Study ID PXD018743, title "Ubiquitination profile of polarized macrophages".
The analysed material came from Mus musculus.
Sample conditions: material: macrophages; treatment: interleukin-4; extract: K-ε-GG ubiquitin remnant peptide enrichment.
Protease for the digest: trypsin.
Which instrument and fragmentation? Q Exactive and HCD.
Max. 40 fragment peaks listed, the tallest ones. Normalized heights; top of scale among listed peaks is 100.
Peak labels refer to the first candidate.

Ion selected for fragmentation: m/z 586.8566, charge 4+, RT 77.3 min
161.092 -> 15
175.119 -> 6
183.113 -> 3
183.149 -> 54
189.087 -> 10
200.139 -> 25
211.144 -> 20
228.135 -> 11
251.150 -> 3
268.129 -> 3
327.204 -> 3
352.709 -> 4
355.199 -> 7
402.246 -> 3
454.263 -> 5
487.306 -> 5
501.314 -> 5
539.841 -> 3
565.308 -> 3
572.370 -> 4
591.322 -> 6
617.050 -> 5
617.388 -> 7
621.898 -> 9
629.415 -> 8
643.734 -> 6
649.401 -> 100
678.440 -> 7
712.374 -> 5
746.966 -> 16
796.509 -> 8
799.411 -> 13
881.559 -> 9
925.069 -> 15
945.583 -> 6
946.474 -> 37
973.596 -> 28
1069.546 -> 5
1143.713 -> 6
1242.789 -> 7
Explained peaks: 649.401 (y18+++) | 183.149 (internal PL-CO) | 973.596 (y18++) | 211.144 (internal PL) | 746.966 (y13++) | 161.092 (a2+) | 925.069 (y17++) | 189.087 (b2+) | 881.559 (y16++) | 621.898 (y11++) | 796.509 (y14++) | 629.415 (y5+) | 617.388 (y17+++ iso1) | 678.440 (y12++) | 355.199 (internal LPSG) | 1242.789 (y11+) | 175.119 (y1+) | 1143.713 (y10+) | 591.322 (internal PSGLVH) | 945.583 (y8+) | 501.314 (y4+) | 617.050 (y17+++) | 454.263 (internal PSGLV) | 572.370 (y10++) | 327.204 (internal LVN) | 565.308 (b6-H2O+) | 268.129 (b3-H2O+) | 539.841 (y20++++) | 251.150 (internal HL)
Peptide: STPLPSGLVHLVVVTSKKLVNR
Conf.: 0.99
Chemical formula: C106H186N30O29
Calculated monoisotopic mass: 2343.4002 Da
Explained intensity: 77%
Backbone bonds with an ion: 13 of 21
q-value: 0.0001
From protein: Uncharacterized protein KIAA2013 (Kiaa2013, Q91X21)
Probable second peptide in the scan: NIFSFYLNR, charge 2, m/z 587.31; its peaks: 228.135 (b2+) | 402.246 (y3+) | 712.374 (y5+) | 799.411 (y6+) | 946.474 (y7+)